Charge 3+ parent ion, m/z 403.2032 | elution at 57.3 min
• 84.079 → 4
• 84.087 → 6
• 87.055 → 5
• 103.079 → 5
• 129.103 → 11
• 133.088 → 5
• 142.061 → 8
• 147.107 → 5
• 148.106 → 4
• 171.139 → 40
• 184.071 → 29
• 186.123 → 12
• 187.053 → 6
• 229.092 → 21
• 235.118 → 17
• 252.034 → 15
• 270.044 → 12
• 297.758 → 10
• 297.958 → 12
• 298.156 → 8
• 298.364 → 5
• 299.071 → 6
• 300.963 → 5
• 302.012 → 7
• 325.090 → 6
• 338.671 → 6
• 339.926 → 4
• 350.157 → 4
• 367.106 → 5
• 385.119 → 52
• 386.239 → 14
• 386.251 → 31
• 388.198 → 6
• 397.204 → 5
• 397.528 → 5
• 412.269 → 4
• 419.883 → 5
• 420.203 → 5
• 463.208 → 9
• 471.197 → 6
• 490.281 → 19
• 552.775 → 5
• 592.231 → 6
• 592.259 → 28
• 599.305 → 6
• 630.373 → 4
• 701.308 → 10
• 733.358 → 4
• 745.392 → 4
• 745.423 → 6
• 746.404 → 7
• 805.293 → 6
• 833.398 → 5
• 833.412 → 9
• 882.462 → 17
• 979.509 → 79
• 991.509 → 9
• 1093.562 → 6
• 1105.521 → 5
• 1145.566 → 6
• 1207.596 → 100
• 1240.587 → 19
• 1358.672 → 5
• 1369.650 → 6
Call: [Carbamidomethyl]-GNPHDFAHKK (very likely)
Mods: carbamidomethylation on the N-terminus
Chemical formula: C53H78N18O15
Error: -1.4 ppm
Intensity explained: 36%
Order not shown by the fragments: F6-A7, H8-K10
Fragment assignments:
m/z 87.06: a1
m/z 129.10: y1-H2O
m/z 229.09: b2
m/z 298.16: a3
m/z 397.20: parent-H2O+++
m/z 397.53: parent-NH3+++
m/z 412.27: y3
m/z 463.21: b4
m/z 471.20: internal HDFA
m/z 630.37: y5
m/z 745.39: y6
m/z 882.46: y7
m/z 979.51: y8
m/z 1093.56: y9
m/z 1207.60: parent

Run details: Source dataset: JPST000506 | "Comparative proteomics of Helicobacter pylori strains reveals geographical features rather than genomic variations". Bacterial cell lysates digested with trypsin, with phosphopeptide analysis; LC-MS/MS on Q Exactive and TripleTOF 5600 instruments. Proteins were cut into peptides with trypsin.